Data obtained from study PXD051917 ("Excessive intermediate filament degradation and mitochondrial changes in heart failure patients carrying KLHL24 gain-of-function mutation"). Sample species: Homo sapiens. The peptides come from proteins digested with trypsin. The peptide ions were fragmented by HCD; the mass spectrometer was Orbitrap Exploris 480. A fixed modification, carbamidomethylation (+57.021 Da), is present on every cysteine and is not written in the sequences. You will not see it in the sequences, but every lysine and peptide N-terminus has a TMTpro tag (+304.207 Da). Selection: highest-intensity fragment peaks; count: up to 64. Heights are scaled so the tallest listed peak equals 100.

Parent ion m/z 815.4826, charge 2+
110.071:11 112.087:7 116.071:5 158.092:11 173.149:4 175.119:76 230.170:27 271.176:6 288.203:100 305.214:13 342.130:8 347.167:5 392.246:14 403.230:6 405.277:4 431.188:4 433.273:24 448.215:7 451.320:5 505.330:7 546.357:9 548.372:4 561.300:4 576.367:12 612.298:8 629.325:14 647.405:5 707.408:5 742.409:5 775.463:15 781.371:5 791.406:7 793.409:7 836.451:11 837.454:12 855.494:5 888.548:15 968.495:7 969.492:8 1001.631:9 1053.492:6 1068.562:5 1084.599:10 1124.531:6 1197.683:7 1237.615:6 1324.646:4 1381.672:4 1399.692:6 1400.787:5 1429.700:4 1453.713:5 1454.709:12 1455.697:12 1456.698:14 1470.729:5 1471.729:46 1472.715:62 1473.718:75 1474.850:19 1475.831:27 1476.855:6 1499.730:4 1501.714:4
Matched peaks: 112.087 (imm R-NH3); 158.092 (y1-NH3); 175.119 (y1); 271.176 (y2-NH3); 288.203 (y2); 305.214 (intact tag); 342.130 (PED internal); 403.230 (y3); 405.277 (a1); 433.273 (b1); 546.357 (b2); 612.298 (y5-NH3); 629.325 (y5); 647.405 (b3); 742.409 (y6); 775.463 (b4); 855.494 (y7); 888.548 (b5); 1001.631 (b6); 1084.599 (y9); 1197.683 (y10)
Leading candidate: QITQLLPEDLR (confidence 0.90)
Modifications: only the fixed ones
Monoisotopic mass: 1628.9422 Da
Precursor mass error: +5.2 ppm
Bond coverage: 9 of 10
Protein: 5'-deoxynucleotidase HDDC2 (HDDC2, Q7Z4H3)
Organism: Homo sapiens
Residues the ladder does not order: P7-E8